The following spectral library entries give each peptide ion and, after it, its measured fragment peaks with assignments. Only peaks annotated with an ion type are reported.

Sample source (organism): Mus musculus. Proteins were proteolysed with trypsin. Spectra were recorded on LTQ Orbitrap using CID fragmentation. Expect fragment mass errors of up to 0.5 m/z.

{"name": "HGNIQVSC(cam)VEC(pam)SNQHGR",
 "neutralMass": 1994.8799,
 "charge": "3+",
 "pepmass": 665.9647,
 "peak_list": {"649.4": [100, "b6"], "930.3": [50, "y16++"], "844.7": [44, "y14++"], "872.5": [42, "y7"], "901.7": [36, "y15++"], "1001.5": [35, "y8"], "550.3": [35, "b5"], "631.0": [30, "y10++"], "698.3": [23, "y6"], "883.2": [19, "b15++"], "1124.6": [18, "b10"], "1002.6": [17, "y8 isotope"], "1100.6": [17, "y9"], "873.4": [16, "y7 isotope"], "551.2": [16, "b5 isotope"], "736.4": [16, "b7"], "788.2": [15, "y13++"], "650.5": [15, "b6 isotope"], "369.4": [13, "y3"], "699.4": [13, "y6 isotope"], "501.6": [13, "y8++"], "911.7": [12, "b16++"], "1125.5": [12, "b10 isotope"], "1347.6": [10, "y11"], "896.6": [9, "b8"], "497.4": [9, "y4"], "422.4": [9, "b4"], "394.3": [8, "a4"], "1101.7": [8, "y9 isotope"], "325.4": [7, "b6++"]}}
Confidence in the match: 0.90